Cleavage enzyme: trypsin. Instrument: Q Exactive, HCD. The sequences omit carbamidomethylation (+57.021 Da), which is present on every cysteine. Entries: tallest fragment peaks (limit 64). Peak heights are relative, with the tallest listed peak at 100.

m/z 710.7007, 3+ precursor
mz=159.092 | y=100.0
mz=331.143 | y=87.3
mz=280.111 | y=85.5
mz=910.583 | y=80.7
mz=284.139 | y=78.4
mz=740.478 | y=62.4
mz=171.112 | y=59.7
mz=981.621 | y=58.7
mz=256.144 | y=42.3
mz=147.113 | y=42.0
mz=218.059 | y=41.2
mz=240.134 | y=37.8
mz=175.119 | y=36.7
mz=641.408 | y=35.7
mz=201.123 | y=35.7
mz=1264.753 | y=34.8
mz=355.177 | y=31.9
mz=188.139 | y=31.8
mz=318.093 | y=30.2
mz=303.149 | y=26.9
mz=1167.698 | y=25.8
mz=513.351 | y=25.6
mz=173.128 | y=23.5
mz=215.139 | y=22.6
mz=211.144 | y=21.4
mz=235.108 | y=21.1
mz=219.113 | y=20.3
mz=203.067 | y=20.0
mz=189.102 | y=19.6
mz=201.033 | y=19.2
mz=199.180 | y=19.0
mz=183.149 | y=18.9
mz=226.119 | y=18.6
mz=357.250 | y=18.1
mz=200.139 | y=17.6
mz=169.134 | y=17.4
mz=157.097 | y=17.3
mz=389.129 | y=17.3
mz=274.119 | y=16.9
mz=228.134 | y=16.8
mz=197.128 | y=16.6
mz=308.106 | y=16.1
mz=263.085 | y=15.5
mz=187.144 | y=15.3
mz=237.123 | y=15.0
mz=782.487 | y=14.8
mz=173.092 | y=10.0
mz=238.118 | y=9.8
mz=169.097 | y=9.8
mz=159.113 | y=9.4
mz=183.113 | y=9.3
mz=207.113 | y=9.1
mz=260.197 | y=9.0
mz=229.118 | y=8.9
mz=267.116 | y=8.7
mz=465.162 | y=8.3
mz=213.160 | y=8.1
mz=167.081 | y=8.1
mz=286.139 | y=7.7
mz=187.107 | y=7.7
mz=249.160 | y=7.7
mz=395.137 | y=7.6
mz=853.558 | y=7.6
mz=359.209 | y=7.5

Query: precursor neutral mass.
From (m/z − 1.00728) × 3 we get 2129.080 Da.

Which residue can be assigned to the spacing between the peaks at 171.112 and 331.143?
The residue mass of cysteine (C) with carbamidomethylation is 160.031, which matches the gap of 160.031.

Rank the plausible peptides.
* LGCFSDDAPWAGIVQRPLK (99%)

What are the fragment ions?
147.113 y1, 159.092 immonium W, 169.097 int. AP, 171.112 b2, 183.149 int. PL-CO, 200.139 int. VQ-CO, 203.067 int. SD, 207.113 int. FS-CO, 211.144 int. PL, 213.160 int. IV, 218.059 int. GC, 228.134 int. VQ, 235.108 int. FS, 256.144 int. PW-CO, 260.197 y2, 280.111 int. CF-CO, 284.139 int. PW, 303.149 a3, 308.106 int. CF, 318.093 int. SDD, 331.143 b3, 355.177 int. APW, 357.250 y3, 389.129 int. SDDA, 395.137 int. CFS, 465.162 int. FSDD, 513.351 y4, 641.408 y5, 740.478 y6, 853.558 y7, 910.583 y8, 981.621 y9, 1167.698 y10, 1264.753 y11